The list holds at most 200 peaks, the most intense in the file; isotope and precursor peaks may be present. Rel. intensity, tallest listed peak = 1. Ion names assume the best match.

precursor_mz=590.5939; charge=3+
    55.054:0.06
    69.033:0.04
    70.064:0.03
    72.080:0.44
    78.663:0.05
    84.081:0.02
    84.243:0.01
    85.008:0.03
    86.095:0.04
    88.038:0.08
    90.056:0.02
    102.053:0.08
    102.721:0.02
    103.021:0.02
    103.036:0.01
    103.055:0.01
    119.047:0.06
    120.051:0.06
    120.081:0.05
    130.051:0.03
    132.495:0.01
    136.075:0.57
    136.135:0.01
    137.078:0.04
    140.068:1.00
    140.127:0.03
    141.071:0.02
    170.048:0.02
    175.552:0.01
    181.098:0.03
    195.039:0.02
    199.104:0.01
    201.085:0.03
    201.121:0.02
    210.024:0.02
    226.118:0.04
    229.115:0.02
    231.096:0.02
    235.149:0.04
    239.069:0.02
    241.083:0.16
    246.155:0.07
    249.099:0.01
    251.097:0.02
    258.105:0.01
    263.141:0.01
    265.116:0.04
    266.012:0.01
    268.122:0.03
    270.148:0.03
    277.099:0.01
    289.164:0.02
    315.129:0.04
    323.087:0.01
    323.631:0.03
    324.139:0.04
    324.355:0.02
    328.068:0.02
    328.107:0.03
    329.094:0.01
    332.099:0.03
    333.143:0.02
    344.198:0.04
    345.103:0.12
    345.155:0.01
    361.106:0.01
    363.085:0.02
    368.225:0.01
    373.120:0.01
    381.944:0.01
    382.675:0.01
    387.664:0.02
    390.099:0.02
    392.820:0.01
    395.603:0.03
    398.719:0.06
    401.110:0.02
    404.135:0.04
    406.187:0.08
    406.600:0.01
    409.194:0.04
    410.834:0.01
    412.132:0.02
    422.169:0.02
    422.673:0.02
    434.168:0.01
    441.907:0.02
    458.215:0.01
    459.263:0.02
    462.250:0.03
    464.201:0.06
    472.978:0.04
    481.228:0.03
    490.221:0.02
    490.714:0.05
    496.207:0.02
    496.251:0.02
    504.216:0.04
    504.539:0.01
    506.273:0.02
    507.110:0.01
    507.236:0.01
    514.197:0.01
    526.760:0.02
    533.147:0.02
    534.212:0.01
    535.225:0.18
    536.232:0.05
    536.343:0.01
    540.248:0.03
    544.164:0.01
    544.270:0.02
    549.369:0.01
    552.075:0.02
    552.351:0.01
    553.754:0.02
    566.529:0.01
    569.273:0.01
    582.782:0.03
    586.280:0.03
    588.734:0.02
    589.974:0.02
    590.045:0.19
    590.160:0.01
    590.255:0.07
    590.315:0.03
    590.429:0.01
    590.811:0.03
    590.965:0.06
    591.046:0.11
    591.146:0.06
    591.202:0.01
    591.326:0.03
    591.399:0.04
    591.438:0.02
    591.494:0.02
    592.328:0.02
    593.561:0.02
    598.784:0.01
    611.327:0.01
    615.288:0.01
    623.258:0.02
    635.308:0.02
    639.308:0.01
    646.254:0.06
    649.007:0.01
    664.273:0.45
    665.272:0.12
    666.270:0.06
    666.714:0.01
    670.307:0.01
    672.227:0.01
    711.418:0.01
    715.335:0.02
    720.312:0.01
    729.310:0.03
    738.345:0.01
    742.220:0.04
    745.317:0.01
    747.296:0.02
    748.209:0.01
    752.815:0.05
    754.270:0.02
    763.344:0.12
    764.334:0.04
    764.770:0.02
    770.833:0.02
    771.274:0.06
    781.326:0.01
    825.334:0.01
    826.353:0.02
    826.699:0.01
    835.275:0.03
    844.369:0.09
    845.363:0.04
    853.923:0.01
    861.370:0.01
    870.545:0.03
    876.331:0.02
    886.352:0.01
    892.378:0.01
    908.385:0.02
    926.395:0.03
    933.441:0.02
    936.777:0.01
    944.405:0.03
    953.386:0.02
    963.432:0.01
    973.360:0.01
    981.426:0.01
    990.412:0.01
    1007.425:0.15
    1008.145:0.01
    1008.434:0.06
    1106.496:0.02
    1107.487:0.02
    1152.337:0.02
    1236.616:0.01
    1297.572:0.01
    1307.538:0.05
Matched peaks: y2 (246.155), y3 (406.187), y4 (535.225), y4^2 (268.122), y5 (664.273), y6 (763.344), y7 (926.395), y10 (1297.572), b3 (345.103), b5 (586.280), b6 (715.335), b7 (844.369), b8 (1007.425), b8^2 (504.216), b9 (1106.496), b9^2 (553.754), y5-H2O (646.254), y5-H2O^2 (323.631), y6-H2O (745.317), y7-H2O (908.385), b7-H2O (826.353), b8-NH3 (990.412), a1 (88.038), internal-VE-CO (201.121), internal-VE (229.115), imm V (72.080), imm K-NH3 (84.081), imm L/I (86.095), imm Y (136.075), imm Y M+1 (137.078), y4 M+1 (536.232), y5 M+1 (665.272), y5 M+2 (666.270), b8 M+1 (1008.434)
Call: DNDKIEEYVEEC(cam)AR
Estimated confidence: high
Other candidates: none
Mods: carbamidomethylation on C12 | Backbone bonds with an ion: 10 of 13 | Source protein: Phosphosulfolactate synthase (HFX_5167, I3R9U1) | Stretches of unproven order: D1-D3, A13-R14

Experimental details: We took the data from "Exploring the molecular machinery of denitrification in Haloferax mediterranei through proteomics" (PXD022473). This sample is of Haloferax mediterranei ATCC 33500 origin. Peptides were generated by digestion with trypsin. The spectra were recorded with CID fragmentation.